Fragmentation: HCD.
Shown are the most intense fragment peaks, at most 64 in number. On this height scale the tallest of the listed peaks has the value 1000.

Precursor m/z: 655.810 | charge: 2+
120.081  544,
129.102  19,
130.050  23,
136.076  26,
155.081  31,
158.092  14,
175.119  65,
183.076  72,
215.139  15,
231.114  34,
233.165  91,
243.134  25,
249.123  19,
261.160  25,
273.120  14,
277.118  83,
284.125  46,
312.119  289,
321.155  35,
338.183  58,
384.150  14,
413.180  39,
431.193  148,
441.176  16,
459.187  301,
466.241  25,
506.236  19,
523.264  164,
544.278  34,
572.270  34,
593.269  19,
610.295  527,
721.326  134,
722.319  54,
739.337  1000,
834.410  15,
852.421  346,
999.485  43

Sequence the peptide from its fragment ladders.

The precursor is at m/z 655.810, its charge is 2+, and its neutral mass is 1309.605 Da.

With water plus a proton (19.018) as the starting point, the y ladder from the C-terminus reads:
y1 175.119: +156.101 = R
y2 338.183: +163.064 = Y
y3 466.241: +128.058 = Q
y4 523.264: +57.023 = G
y5 610.295: +87.031 = S
y6 739.337: +129.042 = E
y7 852.421: +113.084 = L/I
y8 999.485: +147.064 = F
From the last y ion up to MH+: 311.13 = a gap (residues unknown)

Start at 1.007 (a proton) and follow the b series from the N-terminus:
b? 183.076: +182.069 = a gap (residues unknown)
b? 312.119: +129.043 = E
b? 459.187: +147.068 = F
b? 572.270: +113.083 = L/I

Putting the steps together: [182.069]EFLESGQYR. This is not a full sequence. Mass does not tell L from I, so L stands for either.

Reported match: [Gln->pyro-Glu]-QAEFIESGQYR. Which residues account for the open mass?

182.069 = [Gln->pyro-Glu]-QA (calculated 182.069)
The peptide's calculated mass is 1309.594 Da.

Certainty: high
Peaks accounted for: 120.081: immonium F | 136.076: immonium Y | 155.081: a2 | 158.092: y1-NH3 | 175.119: y1 | 183.076: b2 | 215.139: int. IE-CO | 233.165: int. FI-CO | 243.134: int. IE | 249.123: int. EF-CO | 261.160: int. FI | 273.120: int. SGQ | 277.118: int. EF | 284.125: a3 | 312.119: b3 | 321.155: y2-NH3 | 338.183: y2 | 431.193: a4 | 441.176: b4-H2O | 459.187: b4 | 466.241: y3 | 506.236: y4-NH3 | 523.264: y4 | 544.278: a5 | 572.270: b5 | 593.269: y5-NH3 | 610.295: y5 | 721.326: y6-H2O | 739.337: y6 | 834.410: y7-H2O | 852.421: y7 | 999.485: y8